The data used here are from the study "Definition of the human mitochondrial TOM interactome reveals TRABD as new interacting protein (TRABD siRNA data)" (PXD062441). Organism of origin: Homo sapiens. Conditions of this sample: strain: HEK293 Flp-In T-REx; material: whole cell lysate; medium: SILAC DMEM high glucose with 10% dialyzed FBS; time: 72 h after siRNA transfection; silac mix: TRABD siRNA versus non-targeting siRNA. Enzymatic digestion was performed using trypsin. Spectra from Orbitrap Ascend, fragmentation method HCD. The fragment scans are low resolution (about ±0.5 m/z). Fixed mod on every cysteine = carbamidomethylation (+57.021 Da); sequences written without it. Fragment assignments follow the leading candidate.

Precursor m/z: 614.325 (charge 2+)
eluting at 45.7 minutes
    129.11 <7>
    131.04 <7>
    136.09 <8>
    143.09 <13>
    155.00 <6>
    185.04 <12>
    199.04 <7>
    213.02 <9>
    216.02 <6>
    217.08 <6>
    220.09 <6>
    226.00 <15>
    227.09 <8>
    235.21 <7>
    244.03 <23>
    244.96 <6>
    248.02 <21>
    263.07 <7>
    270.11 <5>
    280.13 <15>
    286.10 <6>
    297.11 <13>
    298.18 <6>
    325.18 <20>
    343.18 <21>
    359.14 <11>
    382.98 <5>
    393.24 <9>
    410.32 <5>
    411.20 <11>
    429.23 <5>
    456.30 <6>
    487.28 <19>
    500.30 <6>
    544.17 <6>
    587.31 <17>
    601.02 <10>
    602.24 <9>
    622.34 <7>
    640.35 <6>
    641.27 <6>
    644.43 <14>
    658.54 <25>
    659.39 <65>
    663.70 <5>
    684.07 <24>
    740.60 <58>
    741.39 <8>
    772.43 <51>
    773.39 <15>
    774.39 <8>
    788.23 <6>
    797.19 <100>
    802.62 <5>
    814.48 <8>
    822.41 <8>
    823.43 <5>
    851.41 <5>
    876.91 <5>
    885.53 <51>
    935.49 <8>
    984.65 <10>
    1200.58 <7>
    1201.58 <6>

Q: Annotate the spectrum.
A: 155.00 y1 +K(+8), 359.14 y3 +GF, 487.28 y5 +GA, 659.39 y7 +GD, 772.43 y8 +I, 885.53 y9 +L, 984.65 y10 +V, 244.03 b2 +EN, 343.18 b3 +V, 456.30 b4 +L, 226.00 b2-H2O, 325.18 b3-H2O, 851.41 b9-H2O, 216.02 a2, 773.39 y8 isotope

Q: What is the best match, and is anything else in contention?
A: ENVLIGDGAGFK(+8), confident